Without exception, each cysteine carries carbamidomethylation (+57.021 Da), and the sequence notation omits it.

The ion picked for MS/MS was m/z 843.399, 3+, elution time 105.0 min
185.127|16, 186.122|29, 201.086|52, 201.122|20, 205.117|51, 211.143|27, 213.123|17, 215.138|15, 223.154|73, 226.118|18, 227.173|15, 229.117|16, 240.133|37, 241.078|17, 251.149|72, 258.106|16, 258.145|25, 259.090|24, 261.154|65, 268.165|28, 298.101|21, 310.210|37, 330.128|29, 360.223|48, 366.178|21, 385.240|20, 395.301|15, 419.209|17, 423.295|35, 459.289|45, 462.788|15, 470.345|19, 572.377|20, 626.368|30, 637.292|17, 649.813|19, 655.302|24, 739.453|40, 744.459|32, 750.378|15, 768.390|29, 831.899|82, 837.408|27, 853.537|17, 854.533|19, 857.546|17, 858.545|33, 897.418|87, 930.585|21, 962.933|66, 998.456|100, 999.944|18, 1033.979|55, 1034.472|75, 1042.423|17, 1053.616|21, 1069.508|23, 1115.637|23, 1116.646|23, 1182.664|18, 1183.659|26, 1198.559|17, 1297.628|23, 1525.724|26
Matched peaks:
ion	m/z
int(LS)	201.122
y(2)+	205.117
int(TL)	215.138
a(2)+	223.154
int(ID)	229.117
b(2)+	251.149
y(3)-H2O+	258.145
b(3)+	366.178
b(8)-H2O++	419.209
b(6)-H2O+	637.292
b(6)+	655.302
b(7)-H2O+	750.378
b(7)+	768.390
b(15)++	831.899
y(16)++	837.408
b(16)++	897.418
b(17)++	962.933
b(18)++	998.456
b(19)++	1033.979
b(19)++ 13C	1034.472
b(10)+	1069.508
b(11)+	1198.559
b(12)+	1297.628
b(14)+	1525.724
Proposed peptide: HIDTSTLSVDEVVEHMMAAVSAVS - 0.99
PTMs: none
Bond coverage: 15 of 23
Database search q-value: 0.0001
Protein: Cytidylate kinase (cmk, A0A0K2G758)
Order not shown by the fragments: H1-I2, T4-T6, V9-D10, V13-E14, V20-A22, V23-S24
Probably mixed in: MGKPLVIIAEEVEGEALATLVVNK (3+, m/z 841.80): y(2)+ 261.154, y(3)+ 360.223, y(4)+ 459.289, y(5)+ 572.377, b(6)+ 626.368, b(7)+ 739.453, y(7)+ 744.459, y(8)+ 857.546

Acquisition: Source species: Nitrospira moscoviensis. Sample details: run type: fraction series; strain: M-1; genome: NZ_CP011801.1; material: cells; medium: NOB mineral salts medium with nitrite; setting: membrane bioreactor, steady state; extract: soluble protein fraction, high pH reversed-phase fractionated; fraction: high pH fraction 7. The peptides result from digestion with trypsin. Instrument of acquisition: Q Exactive.